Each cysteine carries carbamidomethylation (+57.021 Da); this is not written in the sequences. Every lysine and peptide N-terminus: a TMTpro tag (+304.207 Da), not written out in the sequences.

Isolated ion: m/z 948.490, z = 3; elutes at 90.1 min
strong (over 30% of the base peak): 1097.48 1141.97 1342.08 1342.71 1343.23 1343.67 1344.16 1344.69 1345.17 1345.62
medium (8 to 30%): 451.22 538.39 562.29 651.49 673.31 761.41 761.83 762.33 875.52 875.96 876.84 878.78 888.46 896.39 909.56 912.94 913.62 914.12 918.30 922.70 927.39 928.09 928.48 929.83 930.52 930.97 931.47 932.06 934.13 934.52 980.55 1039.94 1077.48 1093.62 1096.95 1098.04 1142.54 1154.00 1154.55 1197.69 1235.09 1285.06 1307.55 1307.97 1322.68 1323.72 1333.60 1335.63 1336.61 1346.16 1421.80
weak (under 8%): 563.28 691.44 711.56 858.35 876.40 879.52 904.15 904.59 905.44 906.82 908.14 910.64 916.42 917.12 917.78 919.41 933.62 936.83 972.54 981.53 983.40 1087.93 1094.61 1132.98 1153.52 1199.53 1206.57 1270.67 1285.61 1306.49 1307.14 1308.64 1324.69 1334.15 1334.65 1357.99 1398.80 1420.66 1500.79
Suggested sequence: unassigned

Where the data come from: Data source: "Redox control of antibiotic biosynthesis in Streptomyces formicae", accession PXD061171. Derived from Streptomyces formicae. Sample details: material: whole-cell biomass; medium: SFM agar; time: 5 days growth. Digestion enzyme: trypsin. Fragment spectra were generated by CID and measured on Orbitrap Eclipse. Fragment tolerance: 0.5 m/z.